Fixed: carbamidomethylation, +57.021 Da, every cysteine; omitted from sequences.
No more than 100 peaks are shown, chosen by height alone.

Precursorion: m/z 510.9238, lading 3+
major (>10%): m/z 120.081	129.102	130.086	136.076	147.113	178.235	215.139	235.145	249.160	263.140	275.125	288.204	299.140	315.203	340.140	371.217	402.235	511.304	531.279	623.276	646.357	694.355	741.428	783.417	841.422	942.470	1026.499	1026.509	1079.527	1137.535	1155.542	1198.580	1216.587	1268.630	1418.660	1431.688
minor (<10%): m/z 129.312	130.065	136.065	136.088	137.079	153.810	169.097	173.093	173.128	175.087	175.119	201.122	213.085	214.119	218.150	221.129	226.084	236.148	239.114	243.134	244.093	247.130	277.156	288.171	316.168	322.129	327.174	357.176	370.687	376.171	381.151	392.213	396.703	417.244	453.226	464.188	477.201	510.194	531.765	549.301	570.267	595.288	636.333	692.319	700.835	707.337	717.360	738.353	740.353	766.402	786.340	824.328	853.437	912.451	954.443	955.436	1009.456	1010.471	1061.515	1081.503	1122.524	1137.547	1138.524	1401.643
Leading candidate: VYIENEHPFSPAK (0.99)
Modified residues: none | Theoretical neutral mass: 1529.7514 Da | Backbone bonds with an ion: 12 of 12 | Protein match: Leucine-rich PPR motif-containing protein, mitochondrial (LOC113497831, A0A7E5VYJ3) | Precursor neutral mass: 1529.750 Da | Residues the ladder does not order: none
Peak annotations:
imm(F): 120.08
y1-H2O: 129.10
y1-NH3: 130.09
imm(Y): 136.08
imm(Y) 13C: 137.08
y1: 147.11
int. PA: 169.10
y2-NH3: 201.12
int. IE-CO: 215.14
y2: 218.15
int. EN-H2O: 226.08
a2: 235.15
a2 13C: 236.15
int. IE: 243.13
int. EN: 244.09
int. YI-CO: 249.16
b2: 263.14
int. YI: 277.16
y3: 315.20
int. IEN: 357.18
int. NEH: 381.15
y7^2+: 392.21
y4: 402.24
int. ENEH: 510.19
y5: 549.30
y6: 646.36
y12-H2O^2+: 707.34
y7: 783.42
y8: 912.45
y9: 1026.50
y10-H2O: 1137.54
y10-NH3: 1138.52
y10: 1155.54
y11: 1268.63
y12: 1431.69

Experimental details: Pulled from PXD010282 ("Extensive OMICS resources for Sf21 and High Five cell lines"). Organisms in this study: Spodoptera frugiperda and Trichoplusia ni. Sample details: strain: High Five; material: cells; extract: tryptic peptides, high pH reversed-phase prefractionated; method: MaxQuant Andromeda peak list, HCD FTMS. The protease used was trypsin. Peaks come from MaxQuant's processed lists, in which most multiply charged fragments are given as 1+.